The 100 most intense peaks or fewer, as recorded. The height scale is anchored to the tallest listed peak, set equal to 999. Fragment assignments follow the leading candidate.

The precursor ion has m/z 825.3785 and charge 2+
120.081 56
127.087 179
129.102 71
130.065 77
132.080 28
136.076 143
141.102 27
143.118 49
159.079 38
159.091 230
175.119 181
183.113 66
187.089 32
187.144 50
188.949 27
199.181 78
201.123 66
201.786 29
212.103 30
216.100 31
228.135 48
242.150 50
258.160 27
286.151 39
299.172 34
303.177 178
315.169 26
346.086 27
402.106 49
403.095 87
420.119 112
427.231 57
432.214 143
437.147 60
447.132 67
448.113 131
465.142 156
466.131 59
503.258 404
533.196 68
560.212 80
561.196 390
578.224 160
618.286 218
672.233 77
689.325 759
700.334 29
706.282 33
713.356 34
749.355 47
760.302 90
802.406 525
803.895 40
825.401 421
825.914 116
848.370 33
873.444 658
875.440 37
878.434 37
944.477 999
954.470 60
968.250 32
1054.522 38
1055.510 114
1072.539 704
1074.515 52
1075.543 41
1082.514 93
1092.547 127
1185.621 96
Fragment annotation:
175.119 → y1 +R
303.177 → y2 +Q
503.258 → y4 +AE
618.286 → y5 +D
689.325 → y6 +A
802.406 → y7 +I
873.444 → y8 +A
944.477 → y9 +A
1072.539 → y10 +Q
1185.621 → y11 +L
465.142 → b4
578.224 → b5 +L
706.282 → b6 +Q
286.151 → y2-NH3
1054.522 → y10-H2O
1055.510 → y10-NH3
447.132 → b4-H2O
448.113 → b4-NH3
560.212 → b5-H2O
561.196 → b5-NH3
437.147 → a4
228.135 → internal-NL
242.150 → internal-LQ
299.172 → internal-ANL
427.231 → internal-ANLQ
Sequence: QC[Trioxidation]ANLQAAIADAEQR
Match probability: 0.85
Also possible: anything else (0.15)
Observed mass: 1648.742 Da

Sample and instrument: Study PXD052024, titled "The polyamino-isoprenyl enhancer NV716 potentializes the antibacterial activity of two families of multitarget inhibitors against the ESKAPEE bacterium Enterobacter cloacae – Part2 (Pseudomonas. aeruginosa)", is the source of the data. Taxonomy: Pseudomonas aeruginosa BWHPSA046. Experimental condition: strain: PAO1; material: total cell lysate; extract: streptavidin enrichment of desthiobiotin-clicked proteins. The peptides result from digestion with trypsin. Mass spectrometer used: Q Exactive Plus. Fragment peaks have been charge-reduced to 1+ wherever their charge could be determined.